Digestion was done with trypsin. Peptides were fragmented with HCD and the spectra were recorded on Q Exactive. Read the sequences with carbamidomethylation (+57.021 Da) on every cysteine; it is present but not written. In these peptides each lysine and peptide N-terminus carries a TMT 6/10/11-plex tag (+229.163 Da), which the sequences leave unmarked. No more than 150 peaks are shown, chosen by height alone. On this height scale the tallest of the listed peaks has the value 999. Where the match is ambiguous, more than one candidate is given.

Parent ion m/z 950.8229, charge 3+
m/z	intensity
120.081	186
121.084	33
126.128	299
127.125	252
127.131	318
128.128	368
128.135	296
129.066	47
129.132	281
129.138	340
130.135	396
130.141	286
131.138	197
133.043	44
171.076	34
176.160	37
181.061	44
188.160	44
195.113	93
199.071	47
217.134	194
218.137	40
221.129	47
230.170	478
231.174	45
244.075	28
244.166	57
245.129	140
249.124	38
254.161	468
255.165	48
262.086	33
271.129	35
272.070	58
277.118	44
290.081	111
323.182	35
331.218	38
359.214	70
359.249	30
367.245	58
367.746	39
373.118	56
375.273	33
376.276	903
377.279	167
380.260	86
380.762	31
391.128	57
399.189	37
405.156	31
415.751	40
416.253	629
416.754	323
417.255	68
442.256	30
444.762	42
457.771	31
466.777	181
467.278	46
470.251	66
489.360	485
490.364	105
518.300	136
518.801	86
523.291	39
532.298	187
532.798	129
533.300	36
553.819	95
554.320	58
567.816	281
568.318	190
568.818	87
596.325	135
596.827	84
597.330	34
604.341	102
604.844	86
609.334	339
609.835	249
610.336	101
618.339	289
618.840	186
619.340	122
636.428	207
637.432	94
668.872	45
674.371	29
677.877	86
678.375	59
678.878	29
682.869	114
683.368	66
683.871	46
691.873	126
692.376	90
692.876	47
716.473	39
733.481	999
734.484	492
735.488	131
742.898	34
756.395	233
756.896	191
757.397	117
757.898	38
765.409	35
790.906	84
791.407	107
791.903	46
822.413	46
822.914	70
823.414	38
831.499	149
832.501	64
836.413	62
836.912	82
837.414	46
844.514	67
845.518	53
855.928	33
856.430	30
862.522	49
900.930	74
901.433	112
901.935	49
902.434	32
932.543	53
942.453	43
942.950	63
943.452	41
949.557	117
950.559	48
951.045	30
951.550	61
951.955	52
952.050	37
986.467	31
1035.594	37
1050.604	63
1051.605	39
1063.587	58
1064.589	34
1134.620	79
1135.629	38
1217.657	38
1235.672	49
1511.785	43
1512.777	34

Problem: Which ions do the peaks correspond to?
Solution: 120.08 is immonium F, 121.08 is immonium F isotope, 126.13 is reporter, 127.13 is reporter, 127.13 is reporter, 128.13 is reporter, 128.14 is reporter, 129.13 is reporter, 129.14 is reporter, 130.14 is reporter, 130.14 is reporter, 131.14 is reporter, 133.04 is immonium C(cam), 217.13 is int PF-CO, 218.14 is int PF-CO isotope, 221.13 is int TF-CO, 230.17 is whole tag, 231.17 is whole tag isotope, 245.13 is int PF, 249.12 is int TF, 262.09 is int EC-CO, 272.07 is int EC-H2O, 277.12 is int FE, 290.08 is int EC, 331.22 is a(1)+, 359.21 is b(1)+, 359.25 is y(1)-NH3+, 367.25 is y(4)++, 367.75 is y(4)++ isotope, 373.12 is int CET-H2O, 376.28 is y(1)+, 377.28 is y(1)+ isotope, 391.13 is int CET, 416.25 is b(3)++, 416.75 is b(3)++ isotope, 417.26 is b(3)++ 2nd isotope, 457.77 is b(4)-H2O++, 466.78 is b(4)++, 467.28 is b(4)++ isotope, 489.36 is y(2)+, 490.36 is y(2)+ isotope, 523.29 is b(5)-H2O++, 532.30 is b(5)++, 532.80 is b(5)++ isotope, 533.30 is b(5)++ 2nd isotope, 567.82 is b(6)++, 568.32 is b(6)++ isotope, 568.82 is b(6)++ 2nd isotope, 609.33 is b(7)-H2O++, 609.84 is b(7)-H2O++ isotope, 610.34 is b(7)-H2O++ 2nd isotope, 618.34 is b(7)++, 618.84 is b(7)++ isotope, 619.34 is b(7)++ 2nd isotope, 636.43 is y(3)+, 637.43 is y(3)+ isotope, 682.87 is b(8)-H2O++, 683.37 is b(8)-H2O++ isotope, 683.87 is b(8)-H2O++ 2nd isotope, 691.87 is b(8)++, 692.38 is b(8)++ isotope, 692.88 is b(8)++ 2nd isotope, 716.47 is b(2)+, 733.48 is y(4)+, 734.48 is y(4)+ isotope, 735.49 is y(4)+ 2nd isotope, 756.40 is b(9)++, 756.90 is b(9)++ isotope, 757.40 is b(9)++ 2nd isotope, 757.90 is b(9)++ 3rd isotope, 831.50 is b(3)+, 832.50 is b(3)+ isotope, 836.41 is b(10)++, 836.91 is b(10)++ isotope, 837.41 is b(10)++ 2nd isotope, 844.51 is y(5)-H2O+, 845.52 is y(5)-H2O+ isotope, 862.52 is y(5)+, 900.93 is b(11)++, 901.43 is b(11)++ isotope, 901.94 is b(11)++ 2nd isotope, 902.43 is b(11)++ 3rd isotope, 932.54 is b(4)+, 942.45 is b(12)-H2O++, 942.95 is b(12)-NH3++, 943.45 is b(12)-NH3++ isotope, 986.47 is b(13)-NH3++, 1035.59 is a(5)+, 1050.60 is y(7)+, 1051.61 is y(7)+ isotope, 1063.59 is b(5)+, 1064.59 is b(5)+ isotope, 1134.62 is b(6)+, 1135.63 is b(6)+ isotope, 1217.66 is b(7)-H2O+, 1235.67 is b(7)+, 1511.79 is b(9)+, 1512.78 is b(9)+ isotope

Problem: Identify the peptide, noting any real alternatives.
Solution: EKDTMATFECETSEPFIK [99%]